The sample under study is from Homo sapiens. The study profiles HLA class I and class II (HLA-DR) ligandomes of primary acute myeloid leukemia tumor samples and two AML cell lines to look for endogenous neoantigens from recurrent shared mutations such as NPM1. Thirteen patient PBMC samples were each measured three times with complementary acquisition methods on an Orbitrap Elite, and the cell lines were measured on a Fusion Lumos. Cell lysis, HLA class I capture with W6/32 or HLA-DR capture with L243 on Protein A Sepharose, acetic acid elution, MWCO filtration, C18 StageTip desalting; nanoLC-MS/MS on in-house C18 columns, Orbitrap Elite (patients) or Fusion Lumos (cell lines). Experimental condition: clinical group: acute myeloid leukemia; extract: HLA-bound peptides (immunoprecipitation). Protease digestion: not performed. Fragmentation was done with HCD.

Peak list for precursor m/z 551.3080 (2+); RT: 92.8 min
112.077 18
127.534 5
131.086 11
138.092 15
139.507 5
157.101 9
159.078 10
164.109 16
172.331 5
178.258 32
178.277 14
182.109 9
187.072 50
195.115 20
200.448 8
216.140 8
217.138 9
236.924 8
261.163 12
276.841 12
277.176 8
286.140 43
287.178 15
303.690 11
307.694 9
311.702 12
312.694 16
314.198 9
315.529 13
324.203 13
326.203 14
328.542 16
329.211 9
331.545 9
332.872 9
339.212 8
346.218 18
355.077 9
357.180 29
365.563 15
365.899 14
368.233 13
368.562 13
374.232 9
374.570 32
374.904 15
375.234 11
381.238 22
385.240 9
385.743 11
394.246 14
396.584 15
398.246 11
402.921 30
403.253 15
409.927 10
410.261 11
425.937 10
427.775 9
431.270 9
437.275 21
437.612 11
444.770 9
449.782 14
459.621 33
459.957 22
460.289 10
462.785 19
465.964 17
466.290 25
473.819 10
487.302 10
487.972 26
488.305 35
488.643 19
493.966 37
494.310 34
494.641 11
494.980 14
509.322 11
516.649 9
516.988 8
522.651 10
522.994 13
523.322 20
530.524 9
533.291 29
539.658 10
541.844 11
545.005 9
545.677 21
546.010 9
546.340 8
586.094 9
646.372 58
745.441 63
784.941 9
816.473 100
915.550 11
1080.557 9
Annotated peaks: 159.078 a(2), 187.072 b(2), 286.140 b(3), 357.180 b(4), 533.291 y(4), 646.372 y(5), 745.441 y(6), 816.473 y(7), 915.550 y(8)
Rank 1: DAVAVLLNMR (99%)
Modifications: none; Mass error: +0.2 ppm; Intensity explained: 24%; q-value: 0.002; Protein's organism: Homo sapiens; Residues the ladder does not order: D1-A2, L7-R10